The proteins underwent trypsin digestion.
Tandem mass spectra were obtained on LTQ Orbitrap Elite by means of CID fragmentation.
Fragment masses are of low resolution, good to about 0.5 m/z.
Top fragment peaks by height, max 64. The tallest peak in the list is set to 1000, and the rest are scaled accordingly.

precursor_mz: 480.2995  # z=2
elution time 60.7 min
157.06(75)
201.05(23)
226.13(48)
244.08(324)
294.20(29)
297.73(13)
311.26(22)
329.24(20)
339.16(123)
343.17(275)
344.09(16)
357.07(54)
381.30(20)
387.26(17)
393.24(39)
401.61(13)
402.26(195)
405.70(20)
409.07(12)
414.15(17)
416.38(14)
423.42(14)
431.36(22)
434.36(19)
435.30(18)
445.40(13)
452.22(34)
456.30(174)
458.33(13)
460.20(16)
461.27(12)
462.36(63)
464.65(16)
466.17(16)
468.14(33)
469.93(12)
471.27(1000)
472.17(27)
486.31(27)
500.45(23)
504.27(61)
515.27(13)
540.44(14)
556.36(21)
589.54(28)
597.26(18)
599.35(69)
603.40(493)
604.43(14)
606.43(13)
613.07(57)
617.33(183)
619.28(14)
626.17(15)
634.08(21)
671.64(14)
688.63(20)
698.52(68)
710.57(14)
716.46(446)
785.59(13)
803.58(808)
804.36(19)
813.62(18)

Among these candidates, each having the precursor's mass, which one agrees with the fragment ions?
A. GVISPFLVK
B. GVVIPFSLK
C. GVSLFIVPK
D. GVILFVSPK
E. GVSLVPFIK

Candidate C.

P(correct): 99%
Annotated peaks: 471.27 precursor-H2O++, 803.58 y7+, 603.40 y5+, 716.46 y6+, 244.08 b3+ or y2+, 343.17 y3+, 402.26 y7++, 617.33 b6+, 456.30 y4+, 339.16 b4-H2O+, 157.06 b2+, 599.35 b6-H2O+, 504.27 b5+, 357.07 b4+, 486.31 b5-H2O+, 329.24 a4+, 604.43 y5+ 13C